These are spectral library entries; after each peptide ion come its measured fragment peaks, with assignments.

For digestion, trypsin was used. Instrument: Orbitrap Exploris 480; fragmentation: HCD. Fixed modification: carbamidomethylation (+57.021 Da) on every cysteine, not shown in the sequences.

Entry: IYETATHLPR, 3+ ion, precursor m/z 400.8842
110.07 (12) imm(H)
119.05 (3)
120.08 (3)
129.10 (13)
130.09 (2)
136.08 (100) imm(Y)
137.06 (4)
140.07 (5)
143.12 (5)
145.10 (6) TA-CO internal
147.04 (3)
147.11 (4)
173.09 (4) TA internal
175.12 (15) y(1)
181.10 (5)
185.09 (6)
187.09 (3)
202.09 (3)
203.10 (4)
213.09 (4)
230.13 (3)
239.11 (3) TH internal
244.17 (10)
249.16 (25) a(2)
251.15 (3) HL internal
255.15 (4) y(2)-NH3
261.66 (15) y(4)^2+
265.12 (22) YE-CO internal
272.17 (37) y(2)
277.15 (4) b(2)
292.13 (2)
293.11 (12) YE internal
312.18 (11) y(5)^2+
329.70 (4)
347.70 (8) y(6)^2+
352.20 (3) THL internal
357.25 (4)
376.15 (3) YET-H2O internal
385.26 (23) y(3)
389.22 (6) y(7)-H2O^2+
394.16 (4) YET internal
398.23 (13) y(7)^2+
414.76 (3)
444.74 (8)
453.25 (5)
453.74 (25) y(8)-H2O^2+
462.75 (7) y(8)^2+
494.24 (3)
522.24 (5)
522.31 (27) y(4)
524.28 (3)
526.27 (3)
530.30 (4)
535.28 (5) y(9)-H2O^2+
544.28 (8) y(9)^2+
544.32 (8)
566.25 (2)
623.36 (26) y(5)
658.40 (5)
694.40 (25) y(6)
777.44 (3) y(7)-H2O
795.45 (44) y(7)
906.48 (3) y(8)-H2O
924.49 (8) y(8)
Reliability: 99%

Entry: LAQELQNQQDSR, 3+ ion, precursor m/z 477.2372
112.09 (3) imm(R-NH3)
119.81 (2)
120.08 (6)
127.09 (8)
134.52 (2)
155.08 (18)
157.13 (7) a(2)
158.09 (4) y(1)-NH3
175.12 (51) y(1)
185.13 (3) b(2)
200.10 (2)
215.11 (7)
226.08 (4)
258.11 (3)
262.15 (15) y(2)
302.15 (4)
303.15 (10)
306.16 (4)
313.19 (4) b(3)
328.85 (2)
363.18 (9)
371.19 (2) QEL internal
377.18 (8) y(3)
403.21 (6)
414.76 (2)
415.21 (3)
417.23 (3)
435.24 (4)
442.23 (17) b(4)
443.21 (9)
459.26 (12)
460.24 (100)
479.65 (3)
505.24 (7) y(4)
555.32 (3) b(5)
633.29 (3) y(5)
718.99 (3)
747.34 (6) y(6)
870.19 (3)
Reliability: 99%

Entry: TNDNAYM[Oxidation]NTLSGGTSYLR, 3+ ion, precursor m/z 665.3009
113.03 (2)
120.08 (3)
129.07 (5)
129.10 (3)
136.08 (10) imm(Y)
143.12 (2)
145.06 (3) SG internal
171.08 (4)
172.07 (2)
175.12 (11) y(1)
187.14 (3)
188.10 (5) a(2)
198.09 (8) b(2)-H2O
199.07 (3) b(2)-NH3
216.10 (18) b(2)
230.08 (6) ND internal
262.09 (4) M[Oxidation]N internal
288.20 (2) y(2)
301.11 (3) DNA internal
311.11 (4) YM[Oxidation] internal
331.12 (6) b(3)
345.12 (4) M[Oxidation]NT-H2O internal
363.13 (4) M[Oxidation]NT internal
368.19 (3) y(7)-H2O^2+
383.12 (3)
411.71 (2) y(8)-H2O^2+
413.65 (4)
425.15 (3) YM[Oxidation]N internal
428.14 (3) b(4)-NH3
445.17 (3) b(4)
451.26 (4) y(3)
471.18 (2)
481.17 (3)
495.17 (2)
498.20 (5) b(5)-H2O
499.18 (6) b(5)-NH3
503.68 (3)
508.18 (4)
512.19 (9)
516.20 (7) b(5)
521.20 (6)
526.19 (3) YM[Oxidation]NT internal
538.30 (10) y(4)
639.35 (6) y(5)
662.24 (4) b(6)-NH3
679.27 (5) b(6)
696.37 (14) y(6)
735.38 (4) y(7)-H2O
753.39 (41) y(7)
808.29 (3) b(7)-H2O
809.28 (4) b(7)-NH3
822.41 (8) y(8)-H2O
826.30 (6) b(7)
840.42 (100) y(8)
935.49 (3) y(9)-H2O
940.34 (2) b(8)
953.50 (27) y(9)
1006.36 (2)
1023.38 (4) b(9)-H2O
1024.37 (5) b(9)-NH3
1041.39 (4) b(9)
1054.55 (2) y(10)
1151.58 (3) y(11)-NH3
1168.59 (3) y(11)
Reliability: 99%

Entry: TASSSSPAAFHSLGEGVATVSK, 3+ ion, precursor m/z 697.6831
110.07 (33) imm(H)
120.08 (34) imm(F)
127.09 (32)
128.08 (11)
129.07 (18)
129.10 (33) y(1)-H2O
136.08 (23)
145.10 (90) a(2)
146.09 (11)
147.08 (12)
147.11 (19) y(1)
155.08 (33) b(2)-H2O
173.09 (68) b(2)
173.13 (38)
175.04 (19)
175.12 (34)
178.05 (10)
186.09 (19)
203.10 (9)
207.06 (100)
225.07 (12)
234.14 (16) y(2)
239.11 (13)
240.10 (22)
262.15 (10)
297.12 (18)
302.15 (9)
314.15 (13)
359.20 (11)
425.18 (16)
434.26 (9) y(4)
505.30 (10) y(5)
581.29 (9)
634.30 (10)
640.03 (11)
655.36 (33)
668.85 (15)
679.37 (14)
680.36 (11)
683.71 (11)
692.38 (9)
692.71 (23)
695.83 (11)
737.40 (9)
785.92 (31) y(16)^2+
794.93 (19)
817.42 (18)
825.38 (11)
844.46 (12)
847.45 (10) y(9)
872.94 (13) y(18)^2+
887.98 (56)
900.39 (16)
925.43 (12)
933.95 (38)
934.44 (12)
946.47 (17)
959.97 (26) y(20)^2+
961.51 (40)
1047.56 (17) y(11)
1076.53 (10)
1184.62 (23) y(12)
1204.57 (10)
1294.64 (9)
Reliability: 99%

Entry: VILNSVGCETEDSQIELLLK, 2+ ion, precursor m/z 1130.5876
110.07 (6)
120.08 (7)
126.05 (10)
129.10 (6) y(1)-H2O
136.08 (6)
138.05 (12)
147.11 (11) y(1)
168.07 (7)
175.12 (6)
185.16 (39) a(2)
200.14 (8) LN-CO internal
204.09 (17)
213.16 (54) b(2)
226.12 (9)
228.13 (17) LN internal
240.10 (6)
242.15 (7) QI internal
260.20 (14) y(2)
283.14 (9) NSV-H2O internal
297.16 (10) LNS-H2O internal
301.15 (10) NSV internal
315.17 (13) LNS internal
326.24 (15) b(3)
341.15 (18)
341.22 (10) ILN internal
358.17 (9) NSVG internal
369.21 (8)
373.28 (14) y(3)
381.25 (9)
396.22 (10)
414.24 (6) LNSV internal
440.29 (12) b(4)
486.36 (17) y(4)
495.29 (6)
509.31 (16) b(5)-H2O
527.32 (12) b(5)
608.37 (9) b(6)-H2O
615.41 (19) y(5)
630.23 (11)
641.38 (8)
727.30 (10)
728.49 (10) y(6)
729.31 (11)
742.32 (8)
744.32 (9)
943.58 (14) y(8)
983.44 (6)
1015.50 (6) y(18)-H2O^2+
1058.61 (17) y(9)
1187.65 (22) y(10)
1189.07 (7)
1262.52 (8)
1288.70 (36) y(11)
1375.60 (9)
1399.73 (8) y(12)-H2O
1417.74 (23) y(12)
1488.69 (7)
1577.77 (22) y(13)
1617.78 (8) y(14)-NH3
1634.79 (100) y(14)
1733.85 (18) y(15)
1820.91 (12) y(16)
1934.97 (7)
1935.92 (8)
Reliability: 99%

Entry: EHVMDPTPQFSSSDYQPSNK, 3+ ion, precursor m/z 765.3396
110.07 (4) imm(H)
115.09 (27)
120.08 (43) imm(F)
129.10 (8) y(1)-H2O
136.08 (11) imm(Y)
147.11 (5) y(1)
171.11 (4)
175.07 (3) SS internal
181.10 (4)
198.12 (11) PQ-CO internal
226.12 (67) PQ internal
244.13 (4) y(2)-NH3
249.10 (14) b(2)-H2O
260.11 (4)
261.16 (10) y(2)
267.11 (30) b(2)
292.13 (4) YQ internal
299.13 (4) PSN internal
345.19 (4)
348.17 (11) b(3)-H2O
348.19 (6) y(3)
366.18 (33) b(3)
373.19 (15) PQF internal
373.67 (4)
382.67 (5)
393.25 (3)
427.23 (7) y(4)-H2O
428.21 (9) y(4)-NH3
442.21 (4)
445.24 (100) y(4)
460.22 (6) PQFS internal
479.21 (3) b(4)-H2O
483.20 (4) HVMD internal
497.22 (9) b(4)
520.26 (3)
555.29 (5) y(5)-H2O
556.27 (8) y(5)-NH3
573.30 (5) y(5)
594.23 (25) b(5)-H2O
612.24 (44) b(5)
709.29 (6) b(6)
725.32 (4)
734.32 (8) y(13)-NH3^2+
736.36 (15) y(6)
742.83 (16) y(13)^2+
749.31 (7)
774.32 (9)
782.35 (4) a(7)
792.33 (29) b(7)-H2O
810.34 (54) b(7)
851.39 (11) y(7)
938.42 (18) y(8)
1017.44 (4)
1025.45 (26) y(9)
1035.45 (21) b(9)
1040.43 (6)
1094.47 (3) y(10)-H2O
1112.48 (35) y(10)
1182.52 (4) b(10)
1241.54 (3) y(11)-H2O
1259.55 (31) y(11)
1370.58 (4) y(12)-NH3
1387.61 (4) y(12)
1484.65 (5) y(13)
Reliability: 99%